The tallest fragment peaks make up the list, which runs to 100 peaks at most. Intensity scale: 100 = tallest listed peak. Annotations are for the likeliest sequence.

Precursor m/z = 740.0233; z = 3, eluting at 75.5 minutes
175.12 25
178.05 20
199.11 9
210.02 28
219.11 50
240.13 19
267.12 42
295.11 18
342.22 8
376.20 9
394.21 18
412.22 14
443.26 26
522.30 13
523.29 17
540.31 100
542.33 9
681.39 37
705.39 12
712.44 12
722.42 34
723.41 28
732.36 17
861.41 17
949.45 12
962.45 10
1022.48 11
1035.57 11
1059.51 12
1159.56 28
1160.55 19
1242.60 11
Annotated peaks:
y1 +R	175.12
y6	732.36
y7 +E	861.41
y8 +T	962.45
y9 +P	1059.51
b2 +YM	295.11
b9	1159.56
b16-H2O++	949.45
a2	267.12
Interpretation: YMSELLREHPTEATEQQR, 90%
PTMs: none | Elemental formula: C93H148N28O33S | Explained intensity: 26% | Cleavages seen: 6 of 17 | Source protein: Kinteoplast poly(A) polymerase complex 1 subunit (LtaPh_3228700, A0A640KPE5) | Species: Leishmania tarentolae | Precursor neutral mass: 2217.048 Da

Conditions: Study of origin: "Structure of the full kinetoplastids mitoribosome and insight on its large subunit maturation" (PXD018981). Species in the dataset: Leishmania tarentolae and Trypanosoma cruzi cruzi. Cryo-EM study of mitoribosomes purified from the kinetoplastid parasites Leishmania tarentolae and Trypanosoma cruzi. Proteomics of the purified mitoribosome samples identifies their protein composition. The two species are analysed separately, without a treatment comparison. The digest was prepared with trypsin. Acquisition details: instrument Q Exactive, fragmentation HCD.